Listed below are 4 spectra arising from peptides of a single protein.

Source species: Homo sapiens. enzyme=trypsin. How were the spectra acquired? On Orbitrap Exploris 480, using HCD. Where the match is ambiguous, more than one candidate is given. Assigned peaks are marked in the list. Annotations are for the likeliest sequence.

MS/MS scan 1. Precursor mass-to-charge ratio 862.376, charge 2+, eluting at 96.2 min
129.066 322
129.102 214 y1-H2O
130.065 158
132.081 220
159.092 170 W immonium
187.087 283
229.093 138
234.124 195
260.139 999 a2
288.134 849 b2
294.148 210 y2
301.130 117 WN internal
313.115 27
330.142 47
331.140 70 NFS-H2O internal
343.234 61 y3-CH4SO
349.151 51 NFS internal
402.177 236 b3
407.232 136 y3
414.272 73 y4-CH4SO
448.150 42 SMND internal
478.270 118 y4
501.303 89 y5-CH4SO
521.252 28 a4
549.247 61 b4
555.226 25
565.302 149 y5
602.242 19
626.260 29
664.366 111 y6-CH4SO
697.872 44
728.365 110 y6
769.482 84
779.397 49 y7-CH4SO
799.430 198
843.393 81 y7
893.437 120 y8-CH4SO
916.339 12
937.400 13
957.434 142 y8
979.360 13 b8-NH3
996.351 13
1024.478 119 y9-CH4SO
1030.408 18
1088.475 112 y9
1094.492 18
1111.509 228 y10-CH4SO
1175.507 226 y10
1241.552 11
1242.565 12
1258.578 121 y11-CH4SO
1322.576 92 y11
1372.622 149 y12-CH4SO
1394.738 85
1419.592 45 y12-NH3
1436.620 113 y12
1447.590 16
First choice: TWNFSMNDYSALM[Oxidation]K - high

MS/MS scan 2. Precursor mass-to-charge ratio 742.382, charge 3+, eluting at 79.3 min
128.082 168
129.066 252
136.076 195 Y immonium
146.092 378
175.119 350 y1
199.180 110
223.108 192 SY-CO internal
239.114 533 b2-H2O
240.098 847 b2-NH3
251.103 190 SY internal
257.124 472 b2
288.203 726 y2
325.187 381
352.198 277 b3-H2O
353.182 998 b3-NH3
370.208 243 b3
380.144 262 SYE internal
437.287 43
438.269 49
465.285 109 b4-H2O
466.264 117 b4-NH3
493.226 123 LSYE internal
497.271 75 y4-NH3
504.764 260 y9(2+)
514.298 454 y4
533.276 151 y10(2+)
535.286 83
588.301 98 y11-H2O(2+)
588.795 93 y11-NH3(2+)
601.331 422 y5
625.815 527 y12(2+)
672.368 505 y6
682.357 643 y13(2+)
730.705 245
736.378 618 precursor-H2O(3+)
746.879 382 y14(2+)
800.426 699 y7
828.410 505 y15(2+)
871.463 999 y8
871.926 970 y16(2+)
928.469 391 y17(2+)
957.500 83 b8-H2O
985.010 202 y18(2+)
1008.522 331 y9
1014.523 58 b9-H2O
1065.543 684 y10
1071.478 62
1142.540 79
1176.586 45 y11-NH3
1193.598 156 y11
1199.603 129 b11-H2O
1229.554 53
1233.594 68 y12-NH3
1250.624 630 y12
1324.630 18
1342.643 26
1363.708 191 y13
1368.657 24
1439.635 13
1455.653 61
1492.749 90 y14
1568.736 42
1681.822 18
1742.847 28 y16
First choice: QQLLSYELGQGHAQASPEIR - high

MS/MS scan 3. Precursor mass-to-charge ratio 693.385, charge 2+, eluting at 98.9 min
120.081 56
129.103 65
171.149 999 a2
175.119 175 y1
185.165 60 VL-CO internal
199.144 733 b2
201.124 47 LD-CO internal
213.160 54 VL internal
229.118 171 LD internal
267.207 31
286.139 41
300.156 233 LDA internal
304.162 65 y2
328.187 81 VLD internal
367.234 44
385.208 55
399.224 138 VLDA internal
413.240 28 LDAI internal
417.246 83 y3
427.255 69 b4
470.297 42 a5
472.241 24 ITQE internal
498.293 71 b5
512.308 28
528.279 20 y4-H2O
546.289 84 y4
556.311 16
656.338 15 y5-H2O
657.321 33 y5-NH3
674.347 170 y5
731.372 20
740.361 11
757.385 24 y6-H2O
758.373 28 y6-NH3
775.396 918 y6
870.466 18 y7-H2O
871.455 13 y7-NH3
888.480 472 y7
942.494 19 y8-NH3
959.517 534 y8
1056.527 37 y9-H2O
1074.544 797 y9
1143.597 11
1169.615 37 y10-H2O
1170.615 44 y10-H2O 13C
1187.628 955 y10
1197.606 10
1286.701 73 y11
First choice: VVLDAITQELER - high

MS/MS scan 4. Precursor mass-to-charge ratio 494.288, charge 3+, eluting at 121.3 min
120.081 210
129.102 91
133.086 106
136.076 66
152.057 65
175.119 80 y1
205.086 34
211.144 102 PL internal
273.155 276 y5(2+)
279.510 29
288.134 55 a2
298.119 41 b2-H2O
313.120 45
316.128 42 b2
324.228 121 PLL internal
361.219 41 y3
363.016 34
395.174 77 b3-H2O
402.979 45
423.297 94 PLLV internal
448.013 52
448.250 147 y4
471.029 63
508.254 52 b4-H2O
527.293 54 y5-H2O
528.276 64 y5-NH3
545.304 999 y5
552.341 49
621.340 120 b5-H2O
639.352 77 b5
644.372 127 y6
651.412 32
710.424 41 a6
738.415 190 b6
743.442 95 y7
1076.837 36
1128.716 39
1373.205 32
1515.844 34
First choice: EWPLLVVVPSSVR - high

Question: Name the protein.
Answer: SWI/SNF-related matrix-associated actin-dependent regulator of chromatin subfamily A-like protein 1 (SMARCAL1, Q9NZC9).

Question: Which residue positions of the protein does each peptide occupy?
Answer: QQLLSYELGQGHAQASPEIR (136-155), TWNFSMNDYSALMK (276-289), EWPLLVVVPSSVR (478-490), VVLDAITQELER (736-747).

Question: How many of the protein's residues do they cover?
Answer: Out of 954 residues, 59; that is 6%.